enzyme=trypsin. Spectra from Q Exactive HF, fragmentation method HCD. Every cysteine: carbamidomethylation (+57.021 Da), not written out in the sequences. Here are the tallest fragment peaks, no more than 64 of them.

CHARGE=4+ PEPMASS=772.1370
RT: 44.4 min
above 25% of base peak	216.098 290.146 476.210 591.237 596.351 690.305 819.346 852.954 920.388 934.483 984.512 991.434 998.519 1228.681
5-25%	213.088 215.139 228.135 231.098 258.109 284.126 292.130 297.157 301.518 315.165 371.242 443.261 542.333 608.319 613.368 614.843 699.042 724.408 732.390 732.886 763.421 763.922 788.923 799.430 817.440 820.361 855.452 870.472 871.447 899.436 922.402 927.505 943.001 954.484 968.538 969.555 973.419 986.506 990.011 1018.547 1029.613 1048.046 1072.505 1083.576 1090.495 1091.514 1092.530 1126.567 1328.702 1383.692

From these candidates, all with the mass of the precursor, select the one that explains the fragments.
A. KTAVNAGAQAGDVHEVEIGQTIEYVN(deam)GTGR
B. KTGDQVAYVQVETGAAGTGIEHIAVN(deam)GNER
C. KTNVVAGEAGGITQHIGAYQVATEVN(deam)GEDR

The answer is C. The b and y ion matches total 1 for A, 1 for B and 24 for C.

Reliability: firm, 99%
Peak annotations:
ion	m/z
TE-18 internal	213.088
IT internal	215.139
TN internal	216.098
QV internal	228.135
TE internal	231.098
AGE internal	258.109
y2	290.146
YQ internal	292.130
TNV-18 internal	297.157
TNV internal	315.165
b4	443.261
y4	476.210
b5	542.333
y5	591.237
b6-17	596.351
b6	613.368
y6	690.305
b21(3+)	699.042
b15(2+)	732.390
b15(2+) 13C	732.886
b16(2+)	788.923
b8	799.430
b17(2+)	817.440
y7	819.346
b18(2+)	852.954
b9	870.472
y8	920.388
b10	927.505
b19(2+)	934.483
y9-18	973.419
b11	984.512
b20-17(2+)	990.011
y9	991.434
b20(2+)	998.519
b21(2+)	1048.046
y10-18	1072.505
b22(2+)	1083.576
y10	1090.495